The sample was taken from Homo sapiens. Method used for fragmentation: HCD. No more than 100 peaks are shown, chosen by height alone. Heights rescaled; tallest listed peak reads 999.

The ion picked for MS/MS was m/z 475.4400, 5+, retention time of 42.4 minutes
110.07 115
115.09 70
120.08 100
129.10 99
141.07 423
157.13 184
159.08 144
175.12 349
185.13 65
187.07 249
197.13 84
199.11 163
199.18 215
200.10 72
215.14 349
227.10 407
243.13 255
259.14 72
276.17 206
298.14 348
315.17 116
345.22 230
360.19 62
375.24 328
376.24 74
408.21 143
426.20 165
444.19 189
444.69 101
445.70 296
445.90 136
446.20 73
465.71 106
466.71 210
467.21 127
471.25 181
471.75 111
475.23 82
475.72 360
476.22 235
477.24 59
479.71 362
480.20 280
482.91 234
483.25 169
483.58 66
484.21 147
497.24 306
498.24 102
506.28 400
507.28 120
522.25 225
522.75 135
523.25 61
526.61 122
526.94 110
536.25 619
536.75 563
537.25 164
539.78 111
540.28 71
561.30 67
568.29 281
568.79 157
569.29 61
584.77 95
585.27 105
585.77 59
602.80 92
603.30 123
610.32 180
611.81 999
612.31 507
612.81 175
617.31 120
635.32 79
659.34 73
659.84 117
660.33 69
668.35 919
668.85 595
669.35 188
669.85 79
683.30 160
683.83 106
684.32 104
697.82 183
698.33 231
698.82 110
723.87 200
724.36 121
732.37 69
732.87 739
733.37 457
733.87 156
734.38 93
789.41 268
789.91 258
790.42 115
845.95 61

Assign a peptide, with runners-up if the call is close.
ADPEAQALLEISGHSRHSEGLR
Assignment confidence: 90%
Also possible: none in contention

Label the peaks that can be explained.
175.12 [y1]; 345.22 [y3]; 561.30 [y5]; 471.25 [y8++]; 539.78 [y9++]; 360.19 [y9+++]; 568.29 [y10++]; 611.81 [y11++]; 408.21 [y11+++]; 668.35 [y12++]; 445.90 [y12+++]; 732.87 [y13++]; 789.41 [y14++]; 526.61 [y14+++]; 845.95 [y15++]; 187.07 [b2]; 484.21 [b5]; 683.30 [b7]; 602.80 [y11-H2O++]; 603.30 [y11-NH3++]; 659.34 [y12-H2O++]; 723.87 [y13-H2O++]; 159.08 [a2]; 157.13 [int AL-CO]; 185.13 [int AL]; 199.11 [int PE-CO]; 200.10 [int AQ]; 215.14 [int LE-CO]; 227.10 [int PE]; 243.13 [int LE]; 298.14 [int PEA]; 426.20 [int PEAQ]; 497.24 [int PEAQA]; 610.32 [int PEAQAL]; 110.07 [immonium H]; 471.75 [y8++ 13C]; 498.24 [int PEAQA 13C]; 526.94 [y14+++ 13C]; 540.28 [y9++ 13C]; 568.79 [y10++ 13C]; 569.29 [y10++ 13C2]; 612.31 [y11++ 13C]; 612.81 [y11++ 13C2]; 659.84 [y12-H2O++ 13C]; 668.85 [y12++ 13C]; 669.35 [y12++ 13C2]; 669.85 [y12++ 13C3]; 724.36 [y13-H2O++ 13C]; 733.37 [y13++ 13C]; 733.87 [y13++ 13C2]; 734.38 [y13++ 13C3]; 789.91 [y14++ 13C]; 790.42 [y14++ 13C2]

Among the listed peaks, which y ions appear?
y1, y3, y5, y8, y9, y10, y11, y12, y13, y14 and y15.

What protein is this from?
MTOR-associated protein MEAK7 (MEAK7, Q6P9B6), residues 429 to 450.

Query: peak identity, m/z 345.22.
The peak at m/z 345.22 is y3: the last 3 residues (GLR), charge 1+.

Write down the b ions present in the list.
b2, b5 and b7.